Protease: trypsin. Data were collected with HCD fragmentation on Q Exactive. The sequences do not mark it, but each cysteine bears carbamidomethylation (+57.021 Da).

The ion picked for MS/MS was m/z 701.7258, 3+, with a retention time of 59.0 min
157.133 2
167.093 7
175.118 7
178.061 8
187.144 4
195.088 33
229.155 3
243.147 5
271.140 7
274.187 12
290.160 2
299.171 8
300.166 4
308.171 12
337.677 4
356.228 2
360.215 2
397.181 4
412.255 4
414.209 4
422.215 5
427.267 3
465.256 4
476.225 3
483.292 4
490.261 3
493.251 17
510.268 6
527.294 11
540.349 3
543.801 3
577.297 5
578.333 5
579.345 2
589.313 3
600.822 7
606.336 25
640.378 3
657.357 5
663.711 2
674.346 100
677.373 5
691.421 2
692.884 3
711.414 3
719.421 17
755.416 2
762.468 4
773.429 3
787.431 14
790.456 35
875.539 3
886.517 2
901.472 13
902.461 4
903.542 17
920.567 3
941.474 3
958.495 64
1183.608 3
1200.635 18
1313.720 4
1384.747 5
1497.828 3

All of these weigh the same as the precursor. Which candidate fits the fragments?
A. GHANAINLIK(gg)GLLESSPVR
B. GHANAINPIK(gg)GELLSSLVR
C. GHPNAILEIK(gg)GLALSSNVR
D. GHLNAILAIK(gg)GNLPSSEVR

Best fit: D
Count the b and y ions that match: 6 for A, 3 for B, 3 for C and 25 for D.

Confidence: near certain, 99%
What each peak is: 167.093 = a2+, 175.118 = y1+, 195.088 = b2+, 274.187 = y2+, 290.160 = b3-H2O+, 299.171 = internal LNA, 300.166 = internal K(gg)G, 308.171 = b3+, 337.677 = y6++, 356.228 = internal IK(gg), 360.215 = b7++, 412.255 = internal LNAI, 414.209 = internal K(gg)GN, 422.215 = b4+, 427.267 = internal AIK(gg), 465.256 = a5+, 476.225 = b5-NH3+, 490.261 = y4+, 493.251 = b5+, 527.294 = internal IK(gg)GN, 540.349 = internal LAIK(gg), 577.297 = y5+, 589.313 = b6-NH3+, 600.822 = y10++, 606.336 = b6+, 657.357 = y11++, 674.346 = y6+, 691.421 = a7+, 692.884 = y12++, 719.421 = b7+, 773.429 = b8-NH3+, 787.431 = y7+, 790.456 = b8+, 886.517 = b9-NH3+, 901.472 = y8+, 903.542 = b9+, 941.474 = y9-NH3+, 958.495 = y9+, 1183.608 = y10-NH3+, 1200.635 = y10+, 1313.720 = y11+, 1384.747 = y12+, 1497.828 = y13+